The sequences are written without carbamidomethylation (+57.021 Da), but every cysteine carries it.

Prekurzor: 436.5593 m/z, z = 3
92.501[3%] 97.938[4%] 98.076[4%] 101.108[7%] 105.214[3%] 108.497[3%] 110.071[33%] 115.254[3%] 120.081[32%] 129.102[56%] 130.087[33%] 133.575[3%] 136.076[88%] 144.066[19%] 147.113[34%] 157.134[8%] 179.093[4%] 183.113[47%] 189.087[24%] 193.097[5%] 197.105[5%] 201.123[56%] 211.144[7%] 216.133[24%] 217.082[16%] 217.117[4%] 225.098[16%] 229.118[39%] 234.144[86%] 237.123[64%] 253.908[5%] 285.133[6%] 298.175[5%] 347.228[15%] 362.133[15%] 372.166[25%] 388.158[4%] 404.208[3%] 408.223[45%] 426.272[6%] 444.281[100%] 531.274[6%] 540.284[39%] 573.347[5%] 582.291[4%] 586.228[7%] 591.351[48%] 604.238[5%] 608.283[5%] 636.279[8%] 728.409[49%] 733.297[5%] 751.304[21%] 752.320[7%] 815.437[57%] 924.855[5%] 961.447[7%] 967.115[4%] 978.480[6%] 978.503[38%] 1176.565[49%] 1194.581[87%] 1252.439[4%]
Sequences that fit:
1) LDTYSHFPLSK, probability 99%
Mods: none
Elemental formula: C61H90N14O18
Error: +0.2 ppm
Bonds covered: 10 of 10
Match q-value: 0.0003
Protein's organism: Nematostella vectensis
Measured neutral mass: 1306.656 Da
Fragment annotation: [(101.108, "imm. K"), (110.071, "imm. H"), (120.081, "imm. F"), (129.102, "y1-H2O"), (130.087, "y1-NH3"), (136.076, "imm. Y"), (147.113, "y1"), (189.087, "int(DT-CO)"), (197.105, "int(SH-CO)"), (201.123, "a2"), (211.144, "int(PL)"), (216.133, "y2-H2O"), (217.082, "int(DT)"), (217.117, "y2-NH3"), (225.098, "int(SH)"), (229.118, "b2"), (234.144, "y2"), (285.133, "int(HF)"), (298.175, "int(PLS)"), (347.228, "y3"), (372.166, "int(SHF)"), (388.158, "int(YSH)"), (408.223, "y7++"), (426.272, "y4-H2O"), (444.281, "y4"), (531.274, "y9-H2O++"), (540.284, "y9++"), (591.351, "y5"), (728.409, "y6"), (815.437, "y7"), (961.447, "b8"), (978.503, "y8"), (1176.565, "y10-H2O"), (1194.581, "y10")]

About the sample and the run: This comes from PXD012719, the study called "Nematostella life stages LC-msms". Sample organism: Nematostella vectensis. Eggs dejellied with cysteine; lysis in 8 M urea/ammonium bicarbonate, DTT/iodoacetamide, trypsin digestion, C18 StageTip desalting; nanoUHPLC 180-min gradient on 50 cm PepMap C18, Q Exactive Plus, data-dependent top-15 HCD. Protease used: trypsin. Fragment m/z values are singly charged equivalents where a charge could be assigned, and as recorded otherwise.